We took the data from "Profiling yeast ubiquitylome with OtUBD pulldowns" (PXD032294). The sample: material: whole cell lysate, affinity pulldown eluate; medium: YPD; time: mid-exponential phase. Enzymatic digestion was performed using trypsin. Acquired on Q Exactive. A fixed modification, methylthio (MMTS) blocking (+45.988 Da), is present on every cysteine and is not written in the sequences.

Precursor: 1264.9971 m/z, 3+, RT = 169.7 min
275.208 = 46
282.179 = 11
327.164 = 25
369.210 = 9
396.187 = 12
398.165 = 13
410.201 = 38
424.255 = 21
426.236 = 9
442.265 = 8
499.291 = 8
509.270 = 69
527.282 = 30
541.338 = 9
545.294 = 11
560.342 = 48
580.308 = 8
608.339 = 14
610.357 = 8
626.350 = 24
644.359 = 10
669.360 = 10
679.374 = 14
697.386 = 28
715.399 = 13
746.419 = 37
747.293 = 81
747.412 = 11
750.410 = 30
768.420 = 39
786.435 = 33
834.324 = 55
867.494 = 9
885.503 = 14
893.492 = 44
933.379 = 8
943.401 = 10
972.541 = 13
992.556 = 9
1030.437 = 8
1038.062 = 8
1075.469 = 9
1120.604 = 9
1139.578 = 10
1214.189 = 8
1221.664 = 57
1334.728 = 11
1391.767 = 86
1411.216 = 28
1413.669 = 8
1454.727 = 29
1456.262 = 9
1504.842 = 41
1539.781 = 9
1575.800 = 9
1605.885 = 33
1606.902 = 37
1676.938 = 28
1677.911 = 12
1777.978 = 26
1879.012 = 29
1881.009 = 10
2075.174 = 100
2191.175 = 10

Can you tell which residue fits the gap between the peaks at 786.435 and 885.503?
Difference 99.068, in line with valine (V) (residue mass 99.068).

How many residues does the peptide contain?
38 residues in total.

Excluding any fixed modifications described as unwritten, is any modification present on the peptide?
No modifications to list.

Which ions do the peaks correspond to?
m/z 275.208: y2
m/z 327.164: b4-H2O
m/z 398.165: int(PAGGD)
m/z 442.265: int(ITQV)
m/z 527.282: b6-H2O
m/z 545.294: b6
m/z 560.342: y5
m/z 626.350: b7-H2O
m/z 644.359: b7
m/z 697.386: b8-H2O
m/z 715.399: b8
m/z 746.419: y6
m/z 768.420: b9-H2O
m/z 786.435: b9
m/z 867.494: b10-H2O
m/z 885.503: b10
m/z 893.492: y7
m/z 972.541: b11
m/z 992.556: y8
m/z 1038.062: y19^2+
m/z 1120.604: y9
m/z 1221.664: y10
m/z 1334.728: y11
m/z 1391.767: y12
m/z 1411.216: y27^2+
m/z 1454.727: y28^2+
m/z 1504.842: y13
m/z 1539.781: y30^2+
m/z 1605.885: y14
m/z 1606.902: y14 isotope
m/z 1676.938: y15
m/z 1777.978: y16
m/z 1879.012: y17
m/z 2075.174: y19

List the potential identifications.
TGSVSIVAAVSPAGGDFSDPVTTATLGITQVFWGLDKK - secure, 99%

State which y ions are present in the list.
y2, y5, y6, y7, y8, y9, y10, y11, y12, y13, y14, y15, y16, y17, y19, y27, y28 and y30.

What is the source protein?
V-type proton ATPase catalytic subunit A (VMA1, P17255), residues 862 to 899.

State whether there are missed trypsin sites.
The missed-cleavage count is 1, with no cut after K37.

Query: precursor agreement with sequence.
theoretical_mz=1264.9947; error=+1.9 ppm.